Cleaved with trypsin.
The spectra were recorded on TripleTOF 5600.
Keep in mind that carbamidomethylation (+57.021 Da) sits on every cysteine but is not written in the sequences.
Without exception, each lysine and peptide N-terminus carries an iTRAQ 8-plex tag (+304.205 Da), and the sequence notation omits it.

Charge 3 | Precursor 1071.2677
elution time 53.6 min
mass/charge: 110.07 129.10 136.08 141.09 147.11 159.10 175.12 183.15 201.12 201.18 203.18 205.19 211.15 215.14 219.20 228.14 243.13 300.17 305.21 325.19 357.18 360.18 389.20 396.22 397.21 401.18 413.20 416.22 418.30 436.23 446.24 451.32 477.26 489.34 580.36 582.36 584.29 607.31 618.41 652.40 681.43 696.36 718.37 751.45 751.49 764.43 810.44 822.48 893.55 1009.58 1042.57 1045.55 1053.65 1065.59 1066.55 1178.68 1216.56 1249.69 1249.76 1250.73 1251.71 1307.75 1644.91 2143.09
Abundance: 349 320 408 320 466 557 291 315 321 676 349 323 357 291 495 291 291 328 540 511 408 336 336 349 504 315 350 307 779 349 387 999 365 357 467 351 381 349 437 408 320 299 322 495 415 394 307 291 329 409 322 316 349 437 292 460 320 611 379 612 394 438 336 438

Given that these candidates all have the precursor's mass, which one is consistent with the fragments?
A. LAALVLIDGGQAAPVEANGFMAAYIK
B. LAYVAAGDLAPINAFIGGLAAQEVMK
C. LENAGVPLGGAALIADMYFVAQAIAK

Candidate B: LAYVAAGDLAPINAFIGGLAAQEVMK.

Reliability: 0.99
Fragment annotation:
451.32 → y1
582.36 → y2
681.43 → y3
1009.58 → y6
1250.73 → y9
1307.75 → y10
418.30 → b1
489.34 → b2
652.40 → b3
893.55 → b6
1065.59 → b8
1178.68 → b9
1249.69 → b10
1644.91 → b14
228.14 → IGG internal
325.19 → PIN internal
357.18 → QEV internal
396.22 → APIN internal
397.21 → DLAP internal
446.24 → INAF internal
136.08 → imm. Y